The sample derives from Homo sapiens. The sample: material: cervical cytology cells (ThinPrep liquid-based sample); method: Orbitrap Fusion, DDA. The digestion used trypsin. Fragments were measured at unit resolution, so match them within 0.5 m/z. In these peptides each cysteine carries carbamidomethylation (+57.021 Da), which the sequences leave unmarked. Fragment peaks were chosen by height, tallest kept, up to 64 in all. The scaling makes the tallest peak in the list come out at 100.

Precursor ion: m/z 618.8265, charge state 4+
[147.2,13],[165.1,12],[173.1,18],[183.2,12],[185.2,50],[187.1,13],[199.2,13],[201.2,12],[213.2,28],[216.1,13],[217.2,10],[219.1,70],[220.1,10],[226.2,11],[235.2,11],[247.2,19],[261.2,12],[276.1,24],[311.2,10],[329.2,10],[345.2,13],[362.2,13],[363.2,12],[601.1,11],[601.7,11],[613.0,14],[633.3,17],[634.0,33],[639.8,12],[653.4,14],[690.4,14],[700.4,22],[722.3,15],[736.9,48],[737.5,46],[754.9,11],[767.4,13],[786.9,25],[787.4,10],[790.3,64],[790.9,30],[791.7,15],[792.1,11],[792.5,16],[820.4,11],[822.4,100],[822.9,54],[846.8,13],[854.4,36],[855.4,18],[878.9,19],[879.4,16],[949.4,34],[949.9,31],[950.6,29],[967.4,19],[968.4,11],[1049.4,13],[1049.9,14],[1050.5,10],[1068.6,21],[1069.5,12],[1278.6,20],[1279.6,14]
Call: VFQSLPHE(me)NKPLTLSNYQTNK
Estimated probability: 0.75
Next best: VFQSLPHENK(me)PLTLSNYQTNK 0.15
Protein match: Cystatin-B (CSTB, P04080) | Protein positions: 69-89 | Species: Homo sapiens | Measured neutral mass: 2471.277 Da
Peaks accounted for (first sequence):
- 147.2: y1
- 261.2: y2
- 362.2: y3
- 653.4: y5
- 767.4: y6
- 854.4: y7
- 967.4: y8
- 1068.6: y9
- 1278.6: y11
- 639.8: y11^2+
- 949.4: y16^2+
- 700.4: y18^3+
- 247.2: b2
- 345.2: y3-17
- 219.1: a2
- 855.4: y7 13C
- 968.4: y8 13C
- 1069.5: y9 13C
- 1279.6: y11 13C